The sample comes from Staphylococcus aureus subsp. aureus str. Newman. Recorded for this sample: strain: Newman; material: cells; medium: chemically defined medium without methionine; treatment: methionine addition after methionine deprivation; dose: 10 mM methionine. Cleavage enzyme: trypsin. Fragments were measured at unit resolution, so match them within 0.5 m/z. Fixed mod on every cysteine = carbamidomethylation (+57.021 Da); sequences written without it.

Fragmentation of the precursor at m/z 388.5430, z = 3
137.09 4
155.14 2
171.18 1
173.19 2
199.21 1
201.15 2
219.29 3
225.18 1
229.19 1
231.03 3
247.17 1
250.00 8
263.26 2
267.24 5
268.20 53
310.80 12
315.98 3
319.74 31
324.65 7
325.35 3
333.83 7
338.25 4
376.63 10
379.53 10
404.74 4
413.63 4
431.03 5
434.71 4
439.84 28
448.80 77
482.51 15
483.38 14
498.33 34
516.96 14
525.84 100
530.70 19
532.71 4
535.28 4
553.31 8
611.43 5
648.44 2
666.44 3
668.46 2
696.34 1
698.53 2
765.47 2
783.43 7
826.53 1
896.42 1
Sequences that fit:
1. LSHQSIDDLK(+8) (very strong)
Molecular formula: C43[13C]6H82N12[15N]2O18 | Mass error: -0.2 ppm | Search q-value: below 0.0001 | Precursor neutral mass: 1162.607 Da | Residues the ladder does not order: Q4-S5
Identified fragments: 155.14 y1; 268.20 y2; 498.33 y4; 250.00 y4(2+); 611.43 y5; 826.53 y7; 413.63 y7(2+); 482.51 y8(2+); 525.84 y9(2+); 201.15 b2; 338.25 b3; 553.31 b5; 666.44 b6; 333.83 b6(2+); 896.42 b8; 448.80 b8(2+); 137.09 y1-H2O; 404.74 y7-H2O(2+); 516.96 y9-H2O(2+); 535.28 b5-H2O; 439.84 b8-H2O(2+)